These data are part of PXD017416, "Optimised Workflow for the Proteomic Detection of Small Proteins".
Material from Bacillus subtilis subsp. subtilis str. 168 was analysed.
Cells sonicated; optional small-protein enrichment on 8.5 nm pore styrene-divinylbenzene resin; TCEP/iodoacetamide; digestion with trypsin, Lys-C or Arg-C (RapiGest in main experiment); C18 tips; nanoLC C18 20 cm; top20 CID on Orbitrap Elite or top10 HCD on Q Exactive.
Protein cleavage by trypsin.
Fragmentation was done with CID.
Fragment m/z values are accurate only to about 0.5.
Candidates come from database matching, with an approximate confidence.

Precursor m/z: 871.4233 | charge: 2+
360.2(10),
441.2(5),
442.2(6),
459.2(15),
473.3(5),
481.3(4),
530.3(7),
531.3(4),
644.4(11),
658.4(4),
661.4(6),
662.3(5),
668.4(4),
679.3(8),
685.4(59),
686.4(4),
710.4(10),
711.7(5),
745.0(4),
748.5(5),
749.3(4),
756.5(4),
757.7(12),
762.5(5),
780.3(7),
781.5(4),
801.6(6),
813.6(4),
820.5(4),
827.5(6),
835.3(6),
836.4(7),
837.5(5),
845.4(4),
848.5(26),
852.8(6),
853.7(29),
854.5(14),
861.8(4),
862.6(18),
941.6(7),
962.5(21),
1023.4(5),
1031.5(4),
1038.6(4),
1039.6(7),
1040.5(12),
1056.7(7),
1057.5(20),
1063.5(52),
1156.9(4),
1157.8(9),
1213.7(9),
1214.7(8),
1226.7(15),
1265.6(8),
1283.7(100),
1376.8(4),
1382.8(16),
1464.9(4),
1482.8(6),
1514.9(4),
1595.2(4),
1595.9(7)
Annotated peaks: y11+ 1283.7, y6+ 685.4, y9+ 1063.5, y7+ 848.5, y8+ 962.5, b10+ 1057.5, prec-H2O++ 862.6, y12+ 1382.8, y10+ 1226.7, b5+ 459.2, b10-NH3+ 1040.5, b4+ 360.2, b7+ 679.3, y11-H2O+ 1265.6, b15+ 1595.9, b8+ 780.3, b14+ 1482.8, b5-NH3+ 442.2, b7-H2O+ 661.4, y4+ 473.3, b8-H2O+ 762.5, b5-H2O+ 441.2, b8+ iso1 781.5, y6-NH3+ 668.4, y6+ iso1 686.4
Candidate sequences:
1. SSNAVGYTNYPDNVIK	almost certain, 99%
PTMs: none
Molecular formula: C76H116N20O27
Precursor error: +0.1 ppm
Matched intensity: 63%
Cleavages seen: 10 of 15
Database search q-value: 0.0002
Protein: Pyruvate carboxylase (pyc, Q9KWU4)
Residues: 616-631